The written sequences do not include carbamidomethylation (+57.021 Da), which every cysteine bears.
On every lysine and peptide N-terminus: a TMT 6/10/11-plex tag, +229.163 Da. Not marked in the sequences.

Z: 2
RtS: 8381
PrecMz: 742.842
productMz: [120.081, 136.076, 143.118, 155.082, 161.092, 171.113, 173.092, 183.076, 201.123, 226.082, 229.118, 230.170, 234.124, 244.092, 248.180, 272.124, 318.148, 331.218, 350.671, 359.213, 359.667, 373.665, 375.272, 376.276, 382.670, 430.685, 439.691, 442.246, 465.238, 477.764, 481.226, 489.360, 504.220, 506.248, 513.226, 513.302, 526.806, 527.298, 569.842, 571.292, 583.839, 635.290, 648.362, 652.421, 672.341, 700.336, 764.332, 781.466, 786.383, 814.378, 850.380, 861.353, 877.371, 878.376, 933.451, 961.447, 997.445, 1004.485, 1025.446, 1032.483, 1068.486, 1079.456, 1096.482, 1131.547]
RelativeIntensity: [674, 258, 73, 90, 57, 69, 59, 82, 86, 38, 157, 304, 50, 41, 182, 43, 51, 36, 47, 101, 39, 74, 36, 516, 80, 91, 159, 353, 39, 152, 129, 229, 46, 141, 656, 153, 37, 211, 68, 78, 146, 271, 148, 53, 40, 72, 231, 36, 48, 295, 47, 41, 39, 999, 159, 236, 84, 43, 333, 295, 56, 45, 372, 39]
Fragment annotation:
161.092	y2 +AA
359.213	b1 +E
506.248	b2 +M(ox)
635.290	b3 +E
764.332	b4 +E
878.376	b5 +N
1025.446	b6 +F
1096.482	b7 +A
272.124	y3-18
571.292	b3-64
700.336	b4-64
814.378	b5-64
861.353	b5-17
961.447	b6-64
1032.483	b7-64
1079.456	b7-17
1131.547	b8-64
331.218	a1
850.380	a5
997.445	a6
1068.486	a7
120.081	imm F
230.170	intact tag
Match: EM(ox)EENFAVEAA
Assignment confidence: 99%
PTMs: oxidation on M2
Formula: C60[13C]4H98N13[15N]O24S
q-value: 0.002
Taxon: Homo sapiens
Residues whose order the peaks leave open: V8-E9

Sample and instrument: The sample derives from Homo sapiens. Sample details: material: lung tissue; clinical group: never-smoker lung adenocarcinoma without EGFR or ALK alteration; extract: tryptic peptides, high-pH reversed-phase fraction, global proteome; fraction: 22. Proteolysis was carried out with trypsin. The measurements used Q Exactive as the mass spectrometer and HCD for fragmentation.